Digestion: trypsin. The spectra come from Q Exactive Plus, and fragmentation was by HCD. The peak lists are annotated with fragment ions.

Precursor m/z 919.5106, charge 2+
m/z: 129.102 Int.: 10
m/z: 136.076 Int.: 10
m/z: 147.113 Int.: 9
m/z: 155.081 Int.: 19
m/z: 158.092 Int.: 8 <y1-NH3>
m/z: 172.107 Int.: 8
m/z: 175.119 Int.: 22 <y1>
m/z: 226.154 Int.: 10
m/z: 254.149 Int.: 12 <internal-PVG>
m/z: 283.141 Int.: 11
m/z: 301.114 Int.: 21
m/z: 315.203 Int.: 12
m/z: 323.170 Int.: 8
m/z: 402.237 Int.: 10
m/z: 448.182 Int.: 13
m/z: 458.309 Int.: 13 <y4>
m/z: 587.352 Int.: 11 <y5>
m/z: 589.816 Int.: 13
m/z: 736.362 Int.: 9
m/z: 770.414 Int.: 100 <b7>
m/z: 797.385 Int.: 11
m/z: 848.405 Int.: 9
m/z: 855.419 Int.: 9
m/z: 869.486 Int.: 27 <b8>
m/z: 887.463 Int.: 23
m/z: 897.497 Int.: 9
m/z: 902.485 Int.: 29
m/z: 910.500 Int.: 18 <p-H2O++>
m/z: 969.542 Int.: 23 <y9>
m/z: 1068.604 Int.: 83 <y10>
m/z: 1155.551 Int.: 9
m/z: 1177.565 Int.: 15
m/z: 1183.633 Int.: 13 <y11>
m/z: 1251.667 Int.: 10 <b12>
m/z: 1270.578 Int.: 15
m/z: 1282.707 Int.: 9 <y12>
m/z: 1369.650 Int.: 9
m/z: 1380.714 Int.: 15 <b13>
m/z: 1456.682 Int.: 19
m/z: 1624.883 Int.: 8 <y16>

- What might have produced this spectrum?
  [Carbamidomethyl]-RTGAIVDVPVGEELLGR 85%

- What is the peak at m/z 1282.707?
  The annotation at m/z 1282.707 is y12, which stands for the last 12 residues (VDVPVGEELLGR), charge 1+.